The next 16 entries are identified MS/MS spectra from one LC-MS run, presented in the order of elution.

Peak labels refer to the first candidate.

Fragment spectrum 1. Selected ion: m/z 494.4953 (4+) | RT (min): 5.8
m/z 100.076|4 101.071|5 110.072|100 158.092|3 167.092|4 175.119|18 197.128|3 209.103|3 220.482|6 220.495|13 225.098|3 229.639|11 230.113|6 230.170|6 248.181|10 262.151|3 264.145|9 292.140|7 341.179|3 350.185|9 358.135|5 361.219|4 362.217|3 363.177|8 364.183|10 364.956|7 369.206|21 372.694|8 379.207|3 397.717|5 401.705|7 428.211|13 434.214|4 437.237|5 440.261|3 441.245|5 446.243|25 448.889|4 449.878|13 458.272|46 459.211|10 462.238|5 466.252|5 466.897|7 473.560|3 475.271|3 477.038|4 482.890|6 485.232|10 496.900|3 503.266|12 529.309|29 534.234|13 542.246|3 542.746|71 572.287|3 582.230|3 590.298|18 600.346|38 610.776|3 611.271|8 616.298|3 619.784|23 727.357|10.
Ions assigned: 101.071 = Imm-Q | 110.072 = Imm-H | 158.092 = y(1)-NH3 | 175.119 = y(1) | 197.128 = int(PV) | 209.103 = int(HA) | 225.098 = int(SH) | 229.639 = y(4)++ | 230.170 = tag ion | 262.151 = y(2) | 292.140 = int(PGH) | 358.135 = int(QND) | 361.219 = y(3) | 363.177 = int(PGHA) | 364.183 = b(5)++ | 369.206 = y(7)++ | 397.717 = y(8)++ | 428.211 = b(6)++ | 434.214 = int(PGHAA) | 437.237 = y(9)-H2O++ | 440.261 = y(4)-H2O | 441.245 = y(4)-NH3 | 446.243 = y(9)++ | 458.272 = y(4) | 459.211 = b(11)+++ | 475.271 = a(3) | 482.890 = b(12)+++ | 485.232 = b(7)++ | 503.266 = b(3) | 529.309 = y(5) | 534.234 = b(8)-NH3++ | 542.746 = b(8)++ | 572.287 = b(4)-H2O | 590.298 = b(4) | 600.346 = y(6) | 610.776 = b(10)-H2O++ | 611.271 = b(10)-NH3++ | 616.298 = y(12)-NH3++ | 619.784 = b(10)++ | 727.357 = b(5)
Call: [TMT6plex]-SGESHQNDPGHAAPVSR - 99%
Calculated monoisotopic mass: 1973.9507 Da | Share of listed intensity explained: 81% | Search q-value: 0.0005 | Residues whose order the peaks leave open: S1-E3

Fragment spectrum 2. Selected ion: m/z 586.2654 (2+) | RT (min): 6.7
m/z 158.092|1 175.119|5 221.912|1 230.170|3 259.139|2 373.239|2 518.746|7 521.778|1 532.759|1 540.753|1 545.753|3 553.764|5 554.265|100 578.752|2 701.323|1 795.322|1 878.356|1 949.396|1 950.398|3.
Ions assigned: 158.092 = y(1)-NH3 | 175.119 = y(1) | 230.170 = tag ion | 259.139 = y(2)-NH3 | 554.265 = precursor-CH4SO++ | 701.323 = b(4)-CH4SO | 795.322 = y(6) | 878.356 = b(5)-H2O
Call: [TMT6plex]-M[Oxidation]NNC[Carbamidomethyl]MTR - 90%
Calculated monoisotopic mass: 1170.5147 Da | Share of listed intensity explained: 81% | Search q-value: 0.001 | Residues whose order the peaks leave open: N2-T6

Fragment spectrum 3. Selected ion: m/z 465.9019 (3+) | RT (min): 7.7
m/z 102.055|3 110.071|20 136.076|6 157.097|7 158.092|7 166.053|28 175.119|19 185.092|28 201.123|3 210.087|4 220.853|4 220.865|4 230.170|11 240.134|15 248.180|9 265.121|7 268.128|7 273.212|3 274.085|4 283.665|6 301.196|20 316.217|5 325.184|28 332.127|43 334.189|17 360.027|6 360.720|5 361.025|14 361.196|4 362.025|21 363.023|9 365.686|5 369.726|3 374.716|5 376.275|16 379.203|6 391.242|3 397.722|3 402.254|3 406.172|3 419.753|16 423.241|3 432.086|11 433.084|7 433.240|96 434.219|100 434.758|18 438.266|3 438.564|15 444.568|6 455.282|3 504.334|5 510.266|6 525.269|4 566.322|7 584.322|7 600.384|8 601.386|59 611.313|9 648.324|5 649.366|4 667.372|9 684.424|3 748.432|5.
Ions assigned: 102.055 = Imm-E | 110.071 = Imm-H | 136.076 = Imm-Y | 158.092 = y(1)-NH3 | 175.119 = y(1) | 230.170 = tag ion | 273.212 = a(1) | 365.686 = y(6)-H2O++ | 444.568 = precursor-CH4SO+++ | 455.282 = b(3)-CH4SO | 510.266 = y(4) | 584.322 = b(4)-CH4SO | 611.313 = y(5) | 648.324 = b(4)
Call: [TMT6plex]-AM[Oxidation]AEHTYTAR - 90%
Calculated monoisotopic mass: 1394.6815 Da | Share of listed intensity explained: 13% | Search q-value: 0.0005 | Residues whose order the peaks leave open: A1-E4, Y7-A9

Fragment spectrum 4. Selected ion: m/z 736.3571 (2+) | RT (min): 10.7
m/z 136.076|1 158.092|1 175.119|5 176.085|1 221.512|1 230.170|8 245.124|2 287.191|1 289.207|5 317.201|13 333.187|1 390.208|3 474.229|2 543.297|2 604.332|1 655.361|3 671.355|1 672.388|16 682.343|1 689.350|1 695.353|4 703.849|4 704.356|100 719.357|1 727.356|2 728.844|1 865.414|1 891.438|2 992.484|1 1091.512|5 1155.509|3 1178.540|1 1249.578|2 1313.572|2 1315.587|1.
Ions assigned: 136.076 = Imm-Y | 158.092 = y(1)-NH3 | 175.119 = y(1) | 230.170 = tag ion | 245.124 = y(2)-NH3 | 289.207 = a(1) | 317.201 = b(1) | 333.187 = y(3) | 543.297 = b(3) | 671.355 = b(4) | 704.356 = precursor-CH4SO++ | 727.356 = precursor-H2O++ | 865.414 = y(8)-CH4SO | 891.438 = b(6) | 992.484 = b(7) | 1091.512 = y(10)-CH4SO | 1155.509 = y(10)
Call: [TMT6plex]-SPEQGYTM[Oxidation]ASR - 99%
Calculated monoisotopic mass: 1470.6976 Da | Share of listed intensity explained: 76% | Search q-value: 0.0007 | Residues whose order the peaks leave open: P2-E3, G5-Y6, A9-S10

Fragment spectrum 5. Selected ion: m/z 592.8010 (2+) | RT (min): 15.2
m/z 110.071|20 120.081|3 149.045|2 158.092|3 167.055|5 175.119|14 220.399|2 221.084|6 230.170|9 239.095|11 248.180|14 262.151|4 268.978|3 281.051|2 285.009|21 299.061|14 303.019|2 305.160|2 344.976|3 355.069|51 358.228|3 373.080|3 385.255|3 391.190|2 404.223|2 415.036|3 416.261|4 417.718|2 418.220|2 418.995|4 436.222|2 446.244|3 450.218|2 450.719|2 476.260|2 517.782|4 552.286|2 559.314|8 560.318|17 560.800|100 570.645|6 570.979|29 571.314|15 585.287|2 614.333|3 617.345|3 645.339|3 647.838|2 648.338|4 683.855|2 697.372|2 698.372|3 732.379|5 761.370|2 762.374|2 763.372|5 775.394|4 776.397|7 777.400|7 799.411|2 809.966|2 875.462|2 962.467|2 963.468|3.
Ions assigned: 120.081 = Imm-F | 158.092 = y(1)-NH3 | 175.119 = y(1) | 230.170 = tag ion | 305.160 = y(2)-NH3 | 358.228 = b(1) | 476.260 = y(4)-CH4SO | 560.800 = precursor-CH4SO++ | 617.345 = a(4) | 645.339 = b(4) | 763.372 = y(7)-CH4SO | 799.411 = b(6)-CH4SO
Call: [TMT6plex]-QTGEM[Oxidation]AFR - 90%
Calculated monoisotopic mass: 1183.5858 Da | Share of listed intensity explained: 31% | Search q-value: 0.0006 | Residues whose order the peaks leave open: T2-E4, M5-F7

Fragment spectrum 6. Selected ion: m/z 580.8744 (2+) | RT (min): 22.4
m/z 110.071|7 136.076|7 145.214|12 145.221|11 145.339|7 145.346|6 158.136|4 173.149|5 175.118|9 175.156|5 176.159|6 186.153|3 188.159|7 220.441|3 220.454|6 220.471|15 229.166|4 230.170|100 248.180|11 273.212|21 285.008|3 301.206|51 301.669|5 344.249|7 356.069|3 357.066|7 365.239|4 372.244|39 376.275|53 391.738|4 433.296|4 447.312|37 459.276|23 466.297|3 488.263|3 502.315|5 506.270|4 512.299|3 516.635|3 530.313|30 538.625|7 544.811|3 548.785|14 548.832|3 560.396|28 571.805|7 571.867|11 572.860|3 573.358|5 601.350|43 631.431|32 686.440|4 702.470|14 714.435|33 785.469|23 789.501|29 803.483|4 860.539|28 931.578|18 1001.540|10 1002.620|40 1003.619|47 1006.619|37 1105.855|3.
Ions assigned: 230.170 = tag ion | 273.212 = a(1) | 301.206 = b(1) | 344.249 = a(2) | 372.244 = b(2) | 376.275 = y(1) | 447.312 = y(2) | 459.276 = b(3) | 502.315 = a(4) | 512.299 = b(4)-H2O | 530.313 = b(4) | 560.396 = y(3) | 571.867 = precursor-H2O++ | 573.358 = a(5) | 601.350 = b(5) | 631.431 = y(4) | 686.440 = a(6) | 702.470 = y(5) | 714.435 = b(6) | 785.469 = b(7) | 789.501 = y(6) | 860.539 = y(7)
Call: [TMT6plex]-AASAALAK[TMT6plex] - 99%
Calculated monoisotopic mass: 1159.7331 Da | Share of listed intensity explained: 63% | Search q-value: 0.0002 | Residues whose order the peaks leave open: none

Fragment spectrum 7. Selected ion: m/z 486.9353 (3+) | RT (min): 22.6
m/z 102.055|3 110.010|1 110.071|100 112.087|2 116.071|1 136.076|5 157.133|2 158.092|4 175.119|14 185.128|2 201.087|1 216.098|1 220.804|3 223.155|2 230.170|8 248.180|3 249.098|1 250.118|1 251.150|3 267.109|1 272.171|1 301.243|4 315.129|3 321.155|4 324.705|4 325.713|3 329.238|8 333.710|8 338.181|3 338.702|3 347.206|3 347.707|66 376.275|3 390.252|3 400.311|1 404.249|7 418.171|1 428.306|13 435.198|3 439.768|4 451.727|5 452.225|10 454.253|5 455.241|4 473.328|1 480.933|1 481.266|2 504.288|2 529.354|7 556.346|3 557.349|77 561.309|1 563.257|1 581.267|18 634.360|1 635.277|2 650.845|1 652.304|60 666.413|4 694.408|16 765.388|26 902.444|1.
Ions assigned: 102.055 = Imm-E | 110.071 = Imm-H | 112.087 = Imm-R-NH3 | 136.076 = Imm-Y | 157.133 = int(LA-CO) | 158.092 = y(1)-NH3 | 175.119 = y(1) | 185.128 = int(LA) | 201.087 = int(AE) | 223.155 = int(HL-CO) | 230.170 = tag ion | 249.098 = int(EH-H2O) | 251.150 = int(HL) | 267.109 = int(EH) | 301.243 = a(1) | 315.129 = int(AEN) | 321.155 = y(2)-NH3 | 329.238 = b(1) | 338.181 = y(2) | 338.702 = b(4)-H2O++ | 347.707 = b(4)++ | 400.311 = a(2) | 404.249 = b(5)++ | 428.306 = b(2) | 435.198 = y(3)-NH3 | 439.768 = b(6)++ | 451.727 = y(7)++ | 452.225 = y(3) | 480.933 = precursor-H2O+++ | 481.266 = precursor-H2O+++ M+1 | 504.288 = b(7)++ | 529.354 = a(3) | 557.349 = b(3) | 561.309 = b(8)++ | 563.257 = y(4)-H2O | 581.267 = y(4) | 635.277 = y(5)-NH3 | 652.304 = y(5) | 666.413 = a(4) | 694.408 = b(4) | 765.388 = y(6) | 902.444 = y(7)
Call: [TMT6plex]-VVEHLAENYR - 99%
Calculated monoisotopic mass: 1457.7830 Da | Share of listed intensity explained: 90% | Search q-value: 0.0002 | Residues whose order the peaks leave open: none

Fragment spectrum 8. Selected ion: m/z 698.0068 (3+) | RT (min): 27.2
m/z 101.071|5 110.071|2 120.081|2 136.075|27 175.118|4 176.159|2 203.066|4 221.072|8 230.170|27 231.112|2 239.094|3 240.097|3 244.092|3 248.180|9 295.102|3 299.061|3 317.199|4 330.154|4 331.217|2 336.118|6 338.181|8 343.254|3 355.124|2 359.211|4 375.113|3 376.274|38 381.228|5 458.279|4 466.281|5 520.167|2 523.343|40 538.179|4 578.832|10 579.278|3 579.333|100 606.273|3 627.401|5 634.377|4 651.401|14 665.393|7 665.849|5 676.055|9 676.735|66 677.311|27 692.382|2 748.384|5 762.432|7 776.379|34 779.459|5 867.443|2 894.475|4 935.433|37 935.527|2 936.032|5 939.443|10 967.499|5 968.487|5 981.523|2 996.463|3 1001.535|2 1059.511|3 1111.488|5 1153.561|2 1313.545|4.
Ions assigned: 101.071 = Imm-Q | 120.081 = Imm-F | 136.075 = Imm-Y | 230.170 = tag ion | 317.199 = a(1) | 336.118 = int(YGD) | 375.113 = int(GDSD) | 376.274 = y(1) | 523.343 = y(2) | 606.273 = b(3) | 634.377 = y(3)-NH3 | 651.401 = y(3) | 677.311 = b(4) | 748.384 = a(5) | 762.432 = y(4)-NH3 | 776.379 = b(5) | 779.459 = y(4) | 939.443 = b(6) | 981.523 = y(6) | 996.463 = b(7) | 1111.488 = b(8) | 1153.561 = y(8) | 1313.545 = b(10)
Call: [TMT6plex]-DC[Carbamidomethyl]TAVYGDSDQQFK[TMT6plex] - 99%
Calculated monoisotopic mass: 2090.9985 Da | Share of listed intensity explained: 43% | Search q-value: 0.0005 | Residues whose order the peaks leave open: D1-T3, S9-D10

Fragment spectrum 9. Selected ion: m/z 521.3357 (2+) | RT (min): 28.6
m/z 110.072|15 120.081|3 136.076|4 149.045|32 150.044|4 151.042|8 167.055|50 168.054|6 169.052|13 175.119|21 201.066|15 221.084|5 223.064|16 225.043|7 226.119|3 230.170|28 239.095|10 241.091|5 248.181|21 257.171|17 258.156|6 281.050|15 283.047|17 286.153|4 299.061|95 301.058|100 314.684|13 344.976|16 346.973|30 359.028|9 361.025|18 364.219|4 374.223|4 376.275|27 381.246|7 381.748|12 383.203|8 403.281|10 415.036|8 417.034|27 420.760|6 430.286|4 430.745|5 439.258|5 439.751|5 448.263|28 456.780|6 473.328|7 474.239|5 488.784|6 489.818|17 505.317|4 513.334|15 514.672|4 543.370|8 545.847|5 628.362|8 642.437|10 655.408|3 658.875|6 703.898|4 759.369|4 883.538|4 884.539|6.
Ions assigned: 175.119 = y(1) | 230.170 = tag ion | 286.153 = y(2)-NH3 | 383.203 = y(3)-NH3 | 430.286 = b(2) | 543.370 = b(3) | 642.437 = b(4)
Call: [TMT6plex]-SLLVPQR - 90%
Calculated monoisotopic mass: 1040.6545 Da | Share of listed intensity explained: 9% | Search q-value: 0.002 | Residues whose order the peaks leave open: S1-L2, P5-Q6

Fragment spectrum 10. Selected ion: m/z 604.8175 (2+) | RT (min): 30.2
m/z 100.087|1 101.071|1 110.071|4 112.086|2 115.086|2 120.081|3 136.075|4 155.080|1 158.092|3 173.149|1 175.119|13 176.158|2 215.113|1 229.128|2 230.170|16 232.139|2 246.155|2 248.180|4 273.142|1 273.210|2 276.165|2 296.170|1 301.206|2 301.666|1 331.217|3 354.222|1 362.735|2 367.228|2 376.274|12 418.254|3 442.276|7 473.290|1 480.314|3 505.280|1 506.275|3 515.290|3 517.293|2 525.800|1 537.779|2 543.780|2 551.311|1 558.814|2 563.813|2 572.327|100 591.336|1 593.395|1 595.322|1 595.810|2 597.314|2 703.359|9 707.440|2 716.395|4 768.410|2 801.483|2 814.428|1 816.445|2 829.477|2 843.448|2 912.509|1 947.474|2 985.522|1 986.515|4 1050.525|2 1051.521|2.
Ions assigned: 112.086 = Imm-R-NH3 | 158.092 = y(1)-NH3 | 175.119 = y(1) | 229.128 = y(2)-NH3 | 230.170 = tag ion | 246.155 = y(2) | 331.217 = b(1) | 442.276 = y(4)-CH4SO | 506.275 = y(4) | 517.293 = b(2) | 595.810 = precursor-H2O++ | 703.359 = b(4) | 816.445 = b(5)
Call: [TMT6plex]-TWADLM[Oxidation]AR - 90%
Calculated monoisotopic mass: 1207.6222 Da | Share of listed intensity explained: 24% | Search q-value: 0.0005 | Residues whose order the peaks leave open: A3-D4

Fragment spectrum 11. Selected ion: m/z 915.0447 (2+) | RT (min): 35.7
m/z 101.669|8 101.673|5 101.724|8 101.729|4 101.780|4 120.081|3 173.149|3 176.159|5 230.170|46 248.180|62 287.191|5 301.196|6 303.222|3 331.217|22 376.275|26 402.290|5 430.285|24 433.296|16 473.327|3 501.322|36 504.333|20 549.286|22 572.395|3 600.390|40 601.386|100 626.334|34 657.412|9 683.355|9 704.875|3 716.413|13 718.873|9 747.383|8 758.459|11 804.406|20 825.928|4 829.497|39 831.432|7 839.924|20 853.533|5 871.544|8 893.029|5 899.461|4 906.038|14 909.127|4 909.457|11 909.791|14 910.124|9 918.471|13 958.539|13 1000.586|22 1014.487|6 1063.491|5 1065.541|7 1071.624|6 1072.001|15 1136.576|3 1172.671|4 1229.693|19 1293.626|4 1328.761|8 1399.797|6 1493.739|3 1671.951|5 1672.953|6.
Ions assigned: 230.170 = tag ion | 303.222 = a(1) | 331.217 = b(1) | 376.275 = y(1) | 402.290 = a(2) | 430.285 = b(2) | 473.327 = a(3) | 501.322 = b(3) | 504.333 = y(2) | 572.395 = a(4) | 600.390 = b(4) | 657.412 = b(5) | 758.459 = b(6) | 829.497 = y(5) | 853.533 = b(7)-H2O | 871.544 = b(7) | 906.038 = precursor-H2O++ | 958.539 = y(6) | 1000.586 = b(8) | 1071.624 = y(7) | 1172.671 = y(8) | 1229.693 = y(9) | 1328.761 = y(10) | 1399.797 = y(11)
Call: [TMT6plex]-TVAVGTIEPEVQK[TMT6plex] - 99%
Calculated monoisotopic mass: 1828.0712 Da | Share of listed intensity explained: 44% | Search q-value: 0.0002 | Residues whose order the peaks leave open: P9-V11

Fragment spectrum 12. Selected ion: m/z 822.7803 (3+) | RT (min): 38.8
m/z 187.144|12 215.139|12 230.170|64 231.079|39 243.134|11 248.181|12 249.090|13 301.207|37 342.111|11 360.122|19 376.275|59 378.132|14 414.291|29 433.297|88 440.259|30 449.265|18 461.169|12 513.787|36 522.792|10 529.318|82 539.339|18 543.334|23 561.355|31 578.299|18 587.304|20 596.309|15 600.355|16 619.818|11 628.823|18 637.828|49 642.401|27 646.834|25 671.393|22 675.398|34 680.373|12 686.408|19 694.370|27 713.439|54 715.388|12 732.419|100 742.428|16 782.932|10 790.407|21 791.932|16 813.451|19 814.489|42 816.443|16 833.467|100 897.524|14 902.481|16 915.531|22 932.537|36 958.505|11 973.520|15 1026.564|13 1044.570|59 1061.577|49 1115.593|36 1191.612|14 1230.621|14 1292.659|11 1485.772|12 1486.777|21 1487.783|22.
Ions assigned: 187.144 = int(TI-CO) | 215.139 = int(TI) | 230.170 = tag ion | 231.079 = int(M[Oxidation]T-H2O) | 243.134 = int(IE) | 249.090 = int(M[Oxidation]T) | 360.122 = int(TEM[Oxidation]-H2O) | 376.275 = y(1) | 378.132 = int(TEM[Oxidation]) | 433.297 = y(2) | 543.334 = b(3) | 561.355 = y(3) | 642.401 = b(4) | 675.398 = y(4) | 713.439 = b(5) | 715.388 = y(5)-NH3 | 732.419 = y(5) | 814.489 = b(6) | 816.443 = y(6)-NH3 | 833.467 = y(6) | 897.524 = b(7)-H2O | 915.531 = b(7) | 932.537 = y(7) | 1026.564 = b(8)-H2O | 1044.570 = b(8) | 1061.577 = y(8) | 1191.612 = b(9) | 1292.659 = b(10) | 1487.783 = y(12)-CH4SO
Call: [TMT6plex]-VVDVATTEM[Oxidation]TIEVTGNQGK[TMT6plex] - 99%
Calculated monoisotopic mass: 2465.3089 Da | Share of listed intensity explained: 57% | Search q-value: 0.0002 | Residues whose order the peaks leave open: V1-D3

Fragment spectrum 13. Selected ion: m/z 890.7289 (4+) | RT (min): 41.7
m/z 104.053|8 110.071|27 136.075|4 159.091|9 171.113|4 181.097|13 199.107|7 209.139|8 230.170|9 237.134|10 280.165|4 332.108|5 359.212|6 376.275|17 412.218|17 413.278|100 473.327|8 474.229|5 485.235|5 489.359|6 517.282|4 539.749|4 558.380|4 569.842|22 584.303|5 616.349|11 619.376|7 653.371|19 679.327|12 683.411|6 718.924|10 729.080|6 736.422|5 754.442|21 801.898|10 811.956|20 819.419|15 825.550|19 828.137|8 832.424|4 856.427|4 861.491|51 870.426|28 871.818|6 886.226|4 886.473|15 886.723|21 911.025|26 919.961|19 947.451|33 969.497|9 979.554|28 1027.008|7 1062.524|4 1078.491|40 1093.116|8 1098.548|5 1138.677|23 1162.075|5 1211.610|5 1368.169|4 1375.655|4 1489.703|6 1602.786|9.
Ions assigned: 104.053 = Imm-M | 110.071 = Imm-H | 171.113 = int(PT-CO) | 181.097 = int(PT-H2O) | 199.107 = int(PT) | 209.139 = int(HV-CO) | 230.170 = tag ion | 237.134 = int(HV) | 332.108 = int(SED) | 359.212 = b(1) | 376.275 = y(1) | 412.218 = int(PTVN) | 413.278 = y(5)++ | 473.327 = y(2) | 517.282 = b(3) | 569.842 = y(8)++ | 616.349 = b(4) | 619.376 = y(9)++ | 653.371 = y(16)+++ | 683.411 = y(10)++ | 718.924 = y(11)++ | 729.080 = y(18)+++ | 754.442 = y(12)++ | 811.956 = y(13)++ | 825.550 = y(5) | 828.137 = y(21)+++ | 832.424 = b(6) | 861.491 = y(14)++ | 870.426 = b(14)++ | 871.818 = y(22)+++ | 886.226 = precursor-H2O++++ | 886.473 = precursor-NH3++++ | 886.723 = precursor-NH3++++ M+1 | 911.025 = y(15)++ | 919.961 = b(15)++ | 947.451 = b(7) | 969.497 = b(16)++ | 979.554 = y(16)++ | 1027.008 = b(17)++ | 1062.524 = b(18)++ | 1078.491 = b(8) | 1093.116 = y(18)++ | 1138.677 = y(8) | 1162.075 = b(20)++ | 1211.610 = b(21)++ | 1368.169 = b(24)++ | 1375.655 = b(11) | 1489.703 = b(12) | 1602.786 = b(13)
Call: [TMT6plex]-EASVSEDMPTVNIHVVDAAQVPTDPVRPK[TMT6plex] - 99%
Calculated monoisotopic mass: 3558.8758 Da | Share of listed intensity explained: 88% | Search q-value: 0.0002 | Residues whose order the peaks leave open: A2-S3, S5-E6, P9-V11, P22-D24, P25-R27

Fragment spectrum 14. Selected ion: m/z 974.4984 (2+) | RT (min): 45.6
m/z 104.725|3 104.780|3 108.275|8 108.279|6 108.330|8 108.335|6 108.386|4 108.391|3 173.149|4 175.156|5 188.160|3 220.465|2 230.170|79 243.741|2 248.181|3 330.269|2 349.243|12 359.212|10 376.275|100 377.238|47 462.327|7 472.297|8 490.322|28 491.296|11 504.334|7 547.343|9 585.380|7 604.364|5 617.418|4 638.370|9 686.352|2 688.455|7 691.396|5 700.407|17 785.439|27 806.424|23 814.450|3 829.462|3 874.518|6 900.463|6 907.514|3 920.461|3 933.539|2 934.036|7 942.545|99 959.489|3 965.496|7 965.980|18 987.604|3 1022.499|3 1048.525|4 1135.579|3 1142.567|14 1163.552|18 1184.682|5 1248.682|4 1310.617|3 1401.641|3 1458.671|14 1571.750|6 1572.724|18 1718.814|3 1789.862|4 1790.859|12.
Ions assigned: 230.170 = tag ion | 349.243 = a(1) | 376.275 = y(1) | 377.238 = b(1) | 462.327 = a(2) | 490.322 = b(2) | 547.343 = b(3) | 604.364 = b(4) | 638.370 = y(3) | 691.396 = b(5) | 785.439 = y(4) | 806.424 = b(6) | 900.463 = y(5) | 920.461 = b(7) | 965.496 = precursor-H2O++ | 965.980 = precursor-NH3++ | 1048.525 = b(8) | 1142.567 = y(7) | 1163.552 = b(9) | 1310.617 = b(10) | 1401.641 = y(10) | 1458.671 = y(11) | 1571.750 = y(12) | 1572.724 = b(12)
Call: [TMT6plex]-FIGGSDNQDFFDK[TMT6plex] - 99%
Calculated monoisotopic mass: 1946.9780 Da | Share of listed intensity explained: 61% | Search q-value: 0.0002 | Residues whose order the peaks leave open: F11-D12
Probable co-eluting peptide: [TMT6plex]-ELLDNM[Oxidation]LGEALQK[TMT6plex] (2+), giving 472.297 = b(2) | 504.334 = y(2) | 585.380 = b(3) | 617.418 = y(3) | 688.455 = y(4) | 700.407 = b(4) | 814.450 = b(5) | 874.518 = y(6) | 987.604 = y(7) | 1248.682 = y(9)

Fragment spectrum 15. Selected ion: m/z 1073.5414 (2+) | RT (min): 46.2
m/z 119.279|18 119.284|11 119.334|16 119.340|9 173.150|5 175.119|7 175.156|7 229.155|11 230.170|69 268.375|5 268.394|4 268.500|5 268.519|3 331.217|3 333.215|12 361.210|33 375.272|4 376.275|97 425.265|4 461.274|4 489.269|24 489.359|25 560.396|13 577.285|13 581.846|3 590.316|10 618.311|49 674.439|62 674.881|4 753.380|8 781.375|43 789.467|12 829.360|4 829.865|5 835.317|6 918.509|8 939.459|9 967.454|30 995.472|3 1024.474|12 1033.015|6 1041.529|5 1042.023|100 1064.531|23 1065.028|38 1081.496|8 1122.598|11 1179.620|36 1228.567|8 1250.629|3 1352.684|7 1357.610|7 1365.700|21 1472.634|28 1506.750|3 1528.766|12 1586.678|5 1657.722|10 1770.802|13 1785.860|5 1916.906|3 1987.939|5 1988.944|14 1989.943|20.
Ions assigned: 230.170 = tag ion | 333.215 = a(1) | 361.210 = b(1) | 376.275 = y(1) | 461.274 = a(2) | 489.269 = b(2) | 489.359 = y(2) | 560.396 = y(3) | 590.316 = y(9)++ | 618.311 = b(3) | 674.439 = y(4) | 753.380 = a(4) | 781.375 = b(4) | 789.467 = y(5) | 918.509 = y(6) | 939.459 = a(5) | 967.454 = b(5) | 1024.474 = b(6) | 1064.531 = precursor-H2O++ | 1065.028 = precursor-NH3++ | 1081.496 = b(7) | 1122.598 = y(8) | 1179.620 = y(9) | 1228.567 = b(8) | 1357.610 = b(9) | 1365.700 = y(10) | 1472.634 = b(10) | 1528.766 = y(11) | 1586.678 = b(11) | 1657.722 = b(12) | 1770.802 = b(13) | 1785.860 = y(13)
Call: [TMT6plex]-MQEYWGGFEDNAIK[TMT6plex] - 99%
Calculated monoisotopic mass: 2145.0607 Da | Share of listed intensity explained: 70% | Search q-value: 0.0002 | Residues whose order the peaks leave open: none

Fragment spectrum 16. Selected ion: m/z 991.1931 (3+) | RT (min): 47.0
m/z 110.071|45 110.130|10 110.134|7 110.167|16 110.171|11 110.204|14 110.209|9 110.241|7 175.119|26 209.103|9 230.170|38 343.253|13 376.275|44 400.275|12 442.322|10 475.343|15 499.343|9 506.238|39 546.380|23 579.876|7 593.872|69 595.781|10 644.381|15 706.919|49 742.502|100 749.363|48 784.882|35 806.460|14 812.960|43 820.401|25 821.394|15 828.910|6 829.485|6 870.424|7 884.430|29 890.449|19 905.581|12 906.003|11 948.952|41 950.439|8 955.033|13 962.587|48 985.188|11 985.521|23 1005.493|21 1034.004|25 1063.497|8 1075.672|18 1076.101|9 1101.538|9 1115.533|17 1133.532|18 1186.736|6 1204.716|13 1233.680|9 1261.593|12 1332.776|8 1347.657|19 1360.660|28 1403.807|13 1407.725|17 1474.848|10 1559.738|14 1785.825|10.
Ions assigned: 110.071 = Imm-H | 209.103 = int(HA) | 230.170 = tag ion | 343.253 = b(1) | 376.275 = y(1) | 442.322 = b(2) | 475.343 = y(2) | 546.380 = y(3) | 644.381 = b(4) | 742.502 = y(5) | 749.363 = b(13)++ | 784.882 = b(14)++ | 806.460 = y(13)++ | 820.401 = b(15)++ | 884.430 = b(16)++ | 890.449 = b(6) | 948.952 = b(17)++ | 962.587 = y(7) | 985.188 = precursor-H2O+++ | 985.521 = precursor-NH3+++ | 1005.493 = b(18)++ | 1034.004 = b(19)++ | 1075.672 = y(8) | 1115.533 = b(20)++ | 1133.532 = b(9) | 1204.716 = y(9) | 1261.593 = b(11) | 1332.776 = y(10) | 1360.660 = b(12) | 1403.807 = y(11) | 1474.848 = y(12)
Call: [TMT6plex]-LVSDMDGADGAVHAAQEIGYPVAVK[TMT6plex] - 99%
Calculated monoisotopic mass: 2970.5527 Da | Share of listed intensity explained: 60% | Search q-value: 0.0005 | Residues whose order the peaks leave open: S3-D4, M5-D6, G7-D9, G10-A11, P21-V22

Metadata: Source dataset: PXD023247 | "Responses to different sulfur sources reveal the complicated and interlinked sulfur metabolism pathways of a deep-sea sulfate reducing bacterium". The sample derives from Oceanidesulfovibrio marinus. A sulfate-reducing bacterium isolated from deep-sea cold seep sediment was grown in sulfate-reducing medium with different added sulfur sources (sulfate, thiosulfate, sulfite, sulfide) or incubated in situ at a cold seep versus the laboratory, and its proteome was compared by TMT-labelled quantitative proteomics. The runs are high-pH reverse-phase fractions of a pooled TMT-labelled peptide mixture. Recorded for this sample: run type: fraction series; strain: CS1; material: cells. Proteolysis: trypsin. Instrument and fragmentation method: Q Exactive Plus, HCD.